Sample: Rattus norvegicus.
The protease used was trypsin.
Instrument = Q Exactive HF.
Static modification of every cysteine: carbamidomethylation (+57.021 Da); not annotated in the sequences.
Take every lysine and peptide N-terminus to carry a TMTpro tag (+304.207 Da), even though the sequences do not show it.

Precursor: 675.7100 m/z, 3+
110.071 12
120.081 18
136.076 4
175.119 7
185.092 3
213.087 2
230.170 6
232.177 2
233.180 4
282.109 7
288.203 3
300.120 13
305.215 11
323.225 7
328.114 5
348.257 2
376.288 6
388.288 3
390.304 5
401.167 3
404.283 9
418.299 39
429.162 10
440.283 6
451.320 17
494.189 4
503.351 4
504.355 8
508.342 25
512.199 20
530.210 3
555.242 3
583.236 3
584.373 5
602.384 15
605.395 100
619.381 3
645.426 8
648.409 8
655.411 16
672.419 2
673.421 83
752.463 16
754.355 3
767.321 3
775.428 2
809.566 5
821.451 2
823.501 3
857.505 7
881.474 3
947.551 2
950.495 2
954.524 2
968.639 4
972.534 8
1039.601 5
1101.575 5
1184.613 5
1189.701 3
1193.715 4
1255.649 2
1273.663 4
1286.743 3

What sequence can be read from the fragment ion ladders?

For the precursor at m/z 675.7100 in charge state 3+, the neutral mass is 2024.108 Da.

y series, reading in from the C-terminus, initial value water plus a proton (19.018):
y1 451.320: +432.302 = K(+304.21)
y2 508.342: +57.022 = G
y3 605.395: +97.053 = P
y4 752.463: +147.068 = F
y5 823.501: +71.038 = A
y ion 1255.649: +432.148 = a gap (residues unknown)
The last y ion falls 769.47 short of MH+, which corresponds to a gap (residues unknown)

b series, read from the N-terminus, starting from a proton (1.007):
b1 418.299: +417.292 = L/I with the terminal +304.21
b3 602.384: +184.085 = possibly P + S
b4 673.421: +71.037 = A
b6 857.505: +184.084 = possibly P + S
b7 972.534: +115.029 = D
b8 1101.575: +129.041 = E
b10 1273.663: +172.088 = possibly A + T

The complement of y 1255.649 lies 97.05 from b 673.421: P
The complement of y 1255.649 lies 87.03 from b 857.505: S
The complement of y 823.501 lies 101.05 from b 1101.575: T

Together the steps give L<184.085>APSDETAFPGK, with each open stretch written as its mass. L = Leu or Ile.

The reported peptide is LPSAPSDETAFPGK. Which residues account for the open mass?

184.085: PS, 184.085 by calculation
Whole peptide: calculated 2024.108 Da, measured 2024.108.

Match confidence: firm, 99%
Annotated peaks:
* 120.081 = Imm-F
* 185.092 = PS internal
* 282.109 = PSD-18 internal
* 300.120 = PSD internal
* 305.215 = tag ion
* 390.304 = a1
* 418.299 = b1
* 429.162 = PSDE internal
* 451.320 = y1
* 508.342 = y2
* 530.210 = PSDET internal
* 555.242 = PSAPSD internal
* 584.373 = b3-18
* 602.384 = b3
* 605.395 = y3
* 645.426 = a4
* 655.411 = b4-18
* 673.421 = b4
* 752.463 = y4
* 823.501 = y5
* 857.505 = b6
* 954.524 = b7-18
* 972.534 = b7
* 1101.575 = b8
* 1184.613 = b9-18
* 1255.649 = y9
* 1273.663 = b10